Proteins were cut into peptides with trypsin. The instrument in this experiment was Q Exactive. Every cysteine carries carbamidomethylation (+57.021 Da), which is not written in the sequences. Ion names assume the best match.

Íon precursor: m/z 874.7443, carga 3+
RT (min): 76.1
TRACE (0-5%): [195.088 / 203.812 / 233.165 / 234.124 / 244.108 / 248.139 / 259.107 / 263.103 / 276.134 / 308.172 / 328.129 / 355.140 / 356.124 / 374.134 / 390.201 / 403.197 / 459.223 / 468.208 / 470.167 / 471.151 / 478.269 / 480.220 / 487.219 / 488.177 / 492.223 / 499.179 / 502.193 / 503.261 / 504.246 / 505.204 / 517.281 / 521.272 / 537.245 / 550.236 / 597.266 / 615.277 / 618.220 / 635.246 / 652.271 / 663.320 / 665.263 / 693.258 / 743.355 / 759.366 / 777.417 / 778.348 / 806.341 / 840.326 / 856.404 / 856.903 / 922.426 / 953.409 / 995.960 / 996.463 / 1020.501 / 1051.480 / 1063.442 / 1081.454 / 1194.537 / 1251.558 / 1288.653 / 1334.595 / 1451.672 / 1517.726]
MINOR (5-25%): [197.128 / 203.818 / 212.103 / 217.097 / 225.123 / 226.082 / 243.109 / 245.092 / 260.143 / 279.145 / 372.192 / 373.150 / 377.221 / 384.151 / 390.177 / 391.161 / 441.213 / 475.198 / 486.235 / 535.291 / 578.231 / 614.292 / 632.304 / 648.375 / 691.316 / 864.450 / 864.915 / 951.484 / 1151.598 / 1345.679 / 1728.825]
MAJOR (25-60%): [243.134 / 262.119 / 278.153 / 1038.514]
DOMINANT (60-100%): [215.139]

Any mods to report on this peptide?
No, nothing to report.

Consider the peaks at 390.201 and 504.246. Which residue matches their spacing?
With a residue mass of 114.043, asparagine (N) matches the gap of 114.045.

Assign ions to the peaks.
195.088 = internal GH; 212.103 = internal PN; 215.139 = a2; 225.123 = b2-H2O; 234.124 = internal FN-CO; 243.109 = internal NQ; 243.134 = b2; 248.139 = internal QF-CO; 260.143 = y2-H2O; 262.119 = internal FN; 263.103 = internal FD; 276.134 = internal QF; 278.153 = y2; 308.172 = internal GHI; 372.192 = b3-H2O; 377.221 = y3; 384.151 = internal DPNG; 390.177 = internal FNQ; 390.201 = b3; 391.161 = internal QFD; 478.269 = y4; 486.235 = b4-H2O; 487.219 = b4-NH3; 503.261 = internal IFNQ; 504.246 = b4; 505.204 = internal NQFD; 517.281 = y5-H2O; 535.291 = y5; 537.245 = internal FNQF; 578.231 = internal PNGDGH; 614.292 = b5-H2O; 615.277 = b5-NH3; 632.304 = b5; 648.375 = y6; 759.366 = y15(2+); 777.417 = y7; 856.404 = y17-NH3(2+); 856.903 = y17-NH3(2+)+i; 864.450 = y8; 864.915 = y17(2+); 922.426 = y18(2+); 951.484 = y9; 995.960 = y19(2+); 996.463 = y19(2+)+i; 1020.501 = y10-H2O; 1038.514 = y10; 1051.480 = y20-NH3(2+); 1151.598 = y11; 1288.653 = y12; 1345.679 = y13; 1517.726 = y15; 1728.825 = y17

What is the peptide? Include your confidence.
EIFNQFDPNGDGHISSSEIGTVMK
Chance of being right: 99%
Could also be: -

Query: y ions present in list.
y2, y3, y4, y5, y6, y7, y8, y9, y10, y11, y12, y13, y15, y17, y18 and y19.

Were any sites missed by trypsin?
None.